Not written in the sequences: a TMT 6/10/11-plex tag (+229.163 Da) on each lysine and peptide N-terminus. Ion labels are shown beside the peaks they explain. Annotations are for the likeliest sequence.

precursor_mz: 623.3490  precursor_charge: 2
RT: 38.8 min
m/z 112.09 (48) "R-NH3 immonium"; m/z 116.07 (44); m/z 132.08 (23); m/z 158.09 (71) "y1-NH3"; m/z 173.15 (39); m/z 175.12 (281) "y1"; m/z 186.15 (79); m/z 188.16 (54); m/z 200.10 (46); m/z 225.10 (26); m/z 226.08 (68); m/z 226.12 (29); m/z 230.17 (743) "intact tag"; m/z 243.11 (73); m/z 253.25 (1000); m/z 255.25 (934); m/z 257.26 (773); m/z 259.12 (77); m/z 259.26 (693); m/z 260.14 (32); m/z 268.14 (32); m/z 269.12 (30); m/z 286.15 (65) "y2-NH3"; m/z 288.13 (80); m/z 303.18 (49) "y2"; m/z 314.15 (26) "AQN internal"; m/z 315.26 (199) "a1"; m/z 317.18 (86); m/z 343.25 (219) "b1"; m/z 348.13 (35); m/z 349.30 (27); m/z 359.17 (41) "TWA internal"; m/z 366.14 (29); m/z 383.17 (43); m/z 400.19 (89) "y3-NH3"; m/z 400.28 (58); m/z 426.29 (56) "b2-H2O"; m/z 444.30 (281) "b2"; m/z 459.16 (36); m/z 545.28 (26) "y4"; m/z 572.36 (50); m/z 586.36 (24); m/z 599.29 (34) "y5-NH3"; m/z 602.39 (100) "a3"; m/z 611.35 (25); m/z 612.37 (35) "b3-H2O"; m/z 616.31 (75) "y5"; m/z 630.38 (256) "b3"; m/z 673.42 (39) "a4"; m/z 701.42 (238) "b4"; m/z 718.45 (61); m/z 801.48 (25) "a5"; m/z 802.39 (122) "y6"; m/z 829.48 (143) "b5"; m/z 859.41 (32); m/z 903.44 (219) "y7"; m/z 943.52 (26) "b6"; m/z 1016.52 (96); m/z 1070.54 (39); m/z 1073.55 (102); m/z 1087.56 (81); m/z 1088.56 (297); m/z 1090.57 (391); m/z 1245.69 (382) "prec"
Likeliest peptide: LTWAQNQR
ID confidence: 0.99
Mods: only the fixed ones
Chemical formula: C52[13C]4H89N16[15N]O15
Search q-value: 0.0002
Protein: hydroxyacylglutathione hydrolase (KIW84_021973, A0A9D5B4P6)
Organism: Pisum sativum
Observed mass: 1244.683 Da
Residues whose order the peaks leave open: none

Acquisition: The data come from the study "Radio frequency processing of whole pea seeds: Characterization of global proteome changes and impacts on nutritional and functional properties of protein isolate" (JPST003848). The sample was prepared from Lathyrus oleraceus subsp. oleraceus. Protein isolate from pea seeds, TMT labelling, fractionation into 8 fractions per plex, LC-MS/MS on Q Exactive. Digestion: trypsin. Run on Q Exactive.